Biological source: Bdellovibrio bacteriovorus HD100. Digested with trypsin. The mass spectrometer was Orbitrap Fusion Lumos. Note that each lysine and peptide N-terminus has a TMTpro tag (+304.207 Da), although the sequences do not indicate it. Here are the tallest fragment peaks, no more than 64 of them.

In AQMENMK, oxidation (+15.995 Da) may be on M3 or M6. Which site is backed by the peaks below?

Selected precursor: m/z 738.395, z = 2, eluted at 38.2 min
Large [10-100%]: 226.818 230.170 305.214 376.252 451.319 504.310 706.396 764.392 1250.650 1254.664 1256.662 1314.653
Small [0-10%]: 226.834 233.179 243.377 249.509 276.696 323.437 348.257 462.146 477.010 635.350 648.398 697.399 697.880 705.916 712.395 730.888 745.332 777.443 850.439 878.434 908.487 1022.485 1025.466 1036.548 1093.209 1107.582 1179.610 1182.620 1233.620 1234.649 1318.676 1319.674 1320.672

The answer is M6, corresponding to AQMENM[Oxidation]K. Putting the modification on M6 matches b3 at 635.350, b4 at 764.392 and b5 at 878.434; putting it on M3 does not.

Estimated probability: 99%
Assigned peaks:
tag ion 305.21
a1 348.26
b1 376.25
y1 451.32
b2 504.31
b3 635.35
y3-CH4SO 648.40
parent-CH4SO²⁺ 706.40
y3 712.40
b4 764.39
y4-CH4SO 777.44
a5 850.44
b5 878.43
y5-CH4SO 908.49
b6 1025.47